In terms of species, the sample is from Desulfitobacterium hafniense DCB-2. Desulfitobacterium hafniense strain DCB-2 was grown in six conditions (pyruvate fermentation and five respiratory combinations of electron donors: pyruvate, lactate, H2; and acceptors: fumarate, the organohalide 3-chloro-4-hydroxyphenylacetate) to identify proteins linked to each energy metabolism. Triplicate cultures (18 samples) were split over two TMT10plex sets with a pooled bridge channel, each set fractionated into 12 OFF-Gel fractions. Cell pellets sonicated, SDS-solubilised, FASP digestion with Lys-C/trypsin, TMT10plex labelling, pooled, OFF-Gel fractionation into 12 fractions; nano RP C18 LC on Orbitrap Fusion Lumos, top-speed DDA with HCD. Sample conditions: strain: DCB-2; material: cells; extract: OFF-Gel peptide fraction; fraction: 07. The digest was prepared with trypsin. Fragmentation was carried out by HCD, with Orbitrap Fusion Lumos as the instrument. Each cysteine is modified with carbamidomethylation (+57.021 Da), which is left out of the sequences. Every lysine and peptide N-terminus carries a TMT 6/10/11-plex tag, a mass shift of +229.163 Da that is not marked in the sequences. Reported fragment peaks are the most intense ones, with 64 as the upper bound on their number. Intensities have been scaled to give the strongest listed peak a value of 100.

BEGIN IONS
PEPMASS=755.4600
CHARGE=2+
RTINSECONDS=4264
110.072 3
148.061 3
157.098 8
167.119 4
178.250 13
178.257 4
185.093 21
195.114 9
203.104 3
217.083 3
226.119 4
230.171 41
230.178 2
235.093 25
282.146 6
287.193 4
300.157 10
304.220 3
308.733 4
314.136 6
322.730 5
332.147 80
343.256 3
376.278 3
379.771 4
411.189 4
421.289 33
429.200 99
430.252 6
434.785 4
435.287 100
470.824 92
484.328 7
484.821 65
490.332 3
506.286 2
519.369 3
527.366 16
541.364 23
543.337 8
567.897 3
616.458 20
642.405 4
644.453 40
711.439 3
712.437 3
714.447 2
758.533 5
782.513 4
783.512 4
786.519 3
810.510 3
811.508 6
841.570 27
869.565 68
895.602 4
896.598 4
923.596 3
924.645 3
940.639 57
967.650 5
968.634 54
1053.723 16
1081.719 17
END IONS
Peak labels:
- y(1) +E, 148.061
- y(2) +S, 235.093
- y(3) +P, 332.147
- y(4) +P, 429.200
- b(1) +G, 287.193
- b(2) +K, 644.453
- b(4) +PQ, 869.565
- b(5) +V, 968.634
- b(5)^2, 484.821
- b(6) +I, 1081.719
- b(6)^2, 541.364
- y(2)-18, 217.083
- y(3)-18, 314.136
- y(4)-18, 411.189
- a(2), 616.458
- a(4), 841.570
- a(5), 940.639
- a(6), 1053.723
- int. PS-28, 157.098
- int. PP-28, 167.119
- int. PS, 185.093
- int. PP, 195.114
- int. PQ, 226.119
- int. PPS, 282.146
- whole tag, 230.171
Top candidate: GKPQVIPPSE - very high, 99%
Mods: only the fixed ones | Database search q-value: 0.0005 | Protein: Replication-associated recombination protein A (Dhaf_3583, B8FQR3) | Order taken from the database: P3-Q4